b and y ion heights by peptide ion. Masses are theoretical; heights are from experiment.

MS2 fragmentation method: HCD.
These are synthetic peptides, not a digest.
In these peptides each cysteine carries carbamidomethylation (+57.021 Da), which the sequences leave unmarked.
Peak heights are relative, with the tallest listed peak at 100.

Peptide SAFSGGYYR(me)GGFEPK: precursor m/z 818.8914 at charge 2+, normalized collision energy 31
147.113 12 y1
159.076 10 b2
244.166 100 y2
306.145 10 b3
373.208 1 y3
393.177 1 b4
594.296 2 y10^2+
622.807 6 y11^2+
634.320 6 y6
666.323 18 y12^2+
739.857 33 y13^2+
775.375 6 y14^2+
804.436 3 y7
967.500 7 y8
1060.485 2 b10
1117.506 4 b11
1130.563 5 y9
1187.584 9 y10
1244.606 20 y11
1264.575 9 b12
1331.638 27 y12
1393.617 83 b13
1478.706 6 y13

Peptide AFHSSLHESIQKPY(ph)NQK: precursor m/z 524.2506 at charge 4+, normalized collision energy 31
147.113 27 y1
219.113 8 b2
356.172 10 b3
365.152 45 y5^2+
390.693 28 b7^2+
429.199 6 y6^2+
455.214 22 b8^2+
484.561 26 y11^3+
498.730 25 b9^2+
551.266 8 y13^3+
580.277 53 y14^3+
593.287 42 y9^2+
619.302 9 b11^2+
625.963 100 y15^3+
657.808 31 y10^2+
726.338 7 y11^2+
729.297 85 y5
857.392 8 y6

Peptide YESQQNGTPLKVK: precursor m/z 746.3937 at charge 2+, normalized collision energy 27
147.113 20 y1
246.181 25 y2
293.113 35 b2
374.276 8 y3
584.413 41 y5
600.341 100 y11^2+
664.862 17 y12^2+
742.482 22 y7
856.525 37 y8
908.374 8 b8
984.584 20 y9
1199.674 21 y11
1345.675 8 b12

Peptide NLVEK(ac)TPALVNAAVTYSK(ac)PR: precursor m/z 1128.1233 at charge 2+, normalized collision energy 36
175.119 7 y1
228.134 36 b2
272.172 15 y2
327.203 26 b3
442.277 3 y3
456.245 3 b4
529.309 8 y4
692.373 9 y5
793.420 16 y6
892.489 10 y7
963.526 12 y8
1034.563 8 y9
1148.606 27 y10
1247.674 21 y11
1360.758 12 y12
1528.848 100 y14
1629.896 16 y15

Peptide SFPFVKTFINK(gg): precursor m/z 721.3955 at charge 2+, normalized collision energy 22
235.108 5 b2
261.156 7 y1
332.160 1 b3
375.199 8 y2
479.229 1 b4
488.283 2 y3
578.297 2 b5
604.345 100 y9^2+
635.351 1 y4
677.880 1 y10^2+
736.399 2 y5
807.440 1 b7
864.494 5 y6
954.508 2 b8
963.562 3 y7
1067.592 5 b9
1110.631 2 y8
1181.635 4 b10
1207.683 9 y9

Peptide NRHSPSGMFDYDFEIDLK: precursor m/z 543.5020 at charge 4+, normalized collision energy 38
147.113 39 y1
248.125 3 b4^2+
260.197 71 y2
271.151 19 b2
368.678 85 b7^2+
375.224 37 y3
408.210 18 b3
434.198 56 b8^2+
488.308 40 y4
495.242 43 b4
507.732 15 b9^2+
565.246 100 b10^2+
592.295 2 b5
617.350 38 y5
679.327 7 b6
704.291 13 b12^2+
718.326 2 y11^2+
736.349 48 b7
764.419 29 y6
867.389 32 b8
879.446 15 y7
1129.484 15 b10

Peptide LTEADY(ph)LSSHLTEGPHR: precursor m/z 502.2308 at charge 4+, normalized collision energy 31
175.119 29 y1
215.139 45 b2
233.630 16 y4^2+
312.178 5 y2
374.188 6 y10^3+
409.231 17 y3
466.252 64 y4
473.746 33 y8^2+
492.893 7 y12^3+
517.262 31 y9^2+
531.235 44 y13^3+
554.914 44 y14^3+
560.778 86 y10^2+
595.295 25 y5
617.320 65 y11^2+
696.342 82 y6
738.835 47 y12^2+
796.349 64 y13^2+
809.426 47 y7
831.867 100 y14^2+
946.485 6 y8
1033.517 7 y9

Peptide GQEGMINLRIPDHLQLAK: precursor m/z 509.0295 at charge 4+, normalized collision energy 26
147.113 17 y1
186.087 73 b2
218.150 4 y2
315.130 10 b3
331.234 4 y3
355.221 10 y6^2+
459.293 6 y4
461.261 15 y8^2+
473.281 13 y12^3+
500.256 31 b9^2+
510.975 50 y13^3+
554.656 27 y14^3+
572.377 10 y5
573.663 100 y15^3+
595.854 10 y10^2+
605.324 15 b11^2+
616.677 69 y16^3+
652.396 17 y11^2+
709.417 77 y12^2+
765.959 46 y13^2+
824.462 4 y7
831.480 12 y14^2+
859.990 12 y15^2+
921.515 13 y8

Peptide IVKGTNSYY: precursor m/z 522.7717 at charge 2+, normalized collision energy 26
182.081 100 y1
213.160 25 b2
345.145 35 y2
350.703 10 b7^2+
432.235 9 b8^2+
499.324 4 b5
613.367 6 b6
700.399 83 b7
832.384 81 y7
863.462 52 b8
931.452 23 y8

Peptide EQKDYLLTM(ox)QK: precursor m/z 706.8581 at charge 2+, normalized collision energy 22
147.113 11 y1
258.108 38 b2
275.171 14 y2
386.203 10 b3
422.207 29 y3
501.230 22 b4
523.254 75 y4
578.308 100 y9^2+
636.339 67 y5
642.337 89 y10^2+
664.294 16 b5
749.423 48 y6
777.378 16 b6
890.462 17 b7
912.486 43 y7
991.509 5 b8
1027.513 65 y8
1138.545 5 b9
1155.608 40 y9
1266.604 5 b10